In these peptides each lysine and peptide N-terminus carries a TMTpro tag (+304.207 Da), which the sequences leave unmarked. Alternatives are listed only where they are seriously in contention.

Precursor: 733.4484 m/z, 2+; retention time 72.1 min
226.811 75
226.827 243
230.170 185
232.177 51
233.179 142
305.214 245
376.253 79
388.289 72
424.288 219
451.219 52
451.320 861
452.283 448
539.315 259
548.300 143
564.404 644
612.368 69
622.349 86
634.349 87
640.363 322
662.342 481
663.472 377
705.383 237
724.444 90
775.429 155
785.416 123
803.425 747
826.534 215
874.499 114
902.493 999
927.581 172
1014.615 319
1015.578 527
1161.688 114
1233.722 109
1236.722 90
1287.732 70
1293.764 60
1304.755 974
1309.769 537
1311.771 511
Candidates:
1. FSTYVIK (confidence 0.99)
Modified residues: only the fixed ones
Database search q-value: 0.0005
Protein's organism: Bdellovibrio bacteriovorus
Precursor neutral mass: 1464.882 Da
Order not fixed by the main ion series: none
Fragment annotation:
ion	m/z
y1	451.32
y2	564.40
y3	663.47
y4	826.53
y5	927.58
y6	1014.62
b1	452.28
b2	539.32
b3	640.36
b4	803.43
b5	902.49
b6	1015.58
b3-H2O	622.35
b4-H2O	785.42
a1	424.29
a3	612.37
a4	775.43
a5	874.50
p-H2O++	724.44
int(STYV)	451.22
cleaved tag	305.21

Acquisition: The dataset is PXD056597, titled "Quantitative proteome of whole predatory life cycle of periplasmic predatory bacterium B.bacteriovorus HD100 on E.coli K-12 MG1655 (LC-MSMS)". The biological material was derived from Bdellovibrio bacteriovorus HD100. Digestion protease: trypsin. Spectra from Orbitrap Fusion Lumos.